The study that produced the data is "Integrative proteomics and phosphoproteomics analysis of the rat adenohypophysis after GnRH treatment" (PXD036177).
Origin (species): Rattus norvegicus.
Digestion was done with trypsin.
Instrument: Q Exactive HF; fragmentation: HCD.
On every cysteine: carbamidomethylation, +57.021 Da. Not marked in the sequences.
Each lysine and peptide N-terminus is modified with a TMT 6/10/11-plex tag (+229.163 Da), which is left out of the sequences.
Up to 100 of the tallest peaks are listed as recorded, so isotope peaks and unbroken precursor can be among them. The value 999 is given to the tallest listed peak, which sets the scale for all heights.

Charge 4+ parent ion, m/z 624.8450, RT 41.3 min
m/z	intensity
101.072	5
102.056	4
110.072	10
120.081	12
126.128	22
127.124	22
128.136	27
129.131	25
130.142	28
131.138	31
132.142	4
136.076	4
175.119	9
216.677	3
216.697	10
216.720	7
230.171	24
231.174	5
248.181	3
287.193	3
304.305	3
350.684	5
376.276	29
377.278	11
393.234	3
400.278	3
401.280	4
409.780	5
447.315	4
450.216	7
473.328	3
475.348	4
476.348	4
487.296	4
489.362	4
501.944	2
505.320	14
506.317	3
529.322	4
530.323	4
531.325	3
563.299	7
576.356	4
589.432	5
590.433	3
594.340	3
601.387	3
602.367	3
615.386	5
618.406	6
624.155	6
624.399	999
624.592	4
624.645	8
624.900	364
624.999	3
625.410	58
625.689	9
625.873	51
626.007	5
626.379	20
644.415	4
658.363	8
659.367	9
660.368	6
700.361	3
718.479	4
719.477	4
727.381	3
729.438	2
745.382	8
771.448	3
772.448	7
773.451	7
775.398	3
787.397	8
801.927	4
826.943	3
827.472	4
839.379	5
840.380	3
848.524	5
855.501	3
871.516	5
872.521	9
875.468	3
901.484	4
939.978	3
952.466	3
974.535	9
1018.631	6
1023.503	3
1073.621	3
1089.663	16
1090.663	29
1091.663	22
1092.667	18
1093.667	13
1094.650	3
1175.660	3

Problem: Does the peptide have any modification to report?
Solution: No modifications to list.

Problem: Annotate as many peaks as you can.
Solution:
  376.28 y1 +K
  505.32 y2 +E
  618.41 y3 +I
  826.94 y12++
  658.36 b4
  745.38 b5 +S
  801.93 b13++
  875.47 b14++ +F
  939.98 b15++ +E
  601.39 y3-NH3
  729.44 y4-H2O
  727.38 b5-H2O
  101.07 imm. Q
  102.06 imm. E
  110.07 imm. H
  120.08 imm. F
  230.17 tag ion
  126.13 reporter ion
  127.12 reporter ion
  128.14 reporter ion
  129.13 reporter ion
  130.14 reporter ion
  131.14 reporter ion
  132.14 reporter ion isotope
  231.17 tag ion isotope
  377.28 y1 isotope

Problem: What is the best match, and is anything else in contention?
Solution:
1. AELDSVTALHHQAFEIEK [confident]

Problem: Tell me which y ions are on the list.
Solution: y1, y2, y3 and y12.

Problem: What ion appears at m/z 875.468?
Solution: m/z 875.468 represents b14++, namely the first 14 residues (AELDSVTALHHQAF), charge 2+.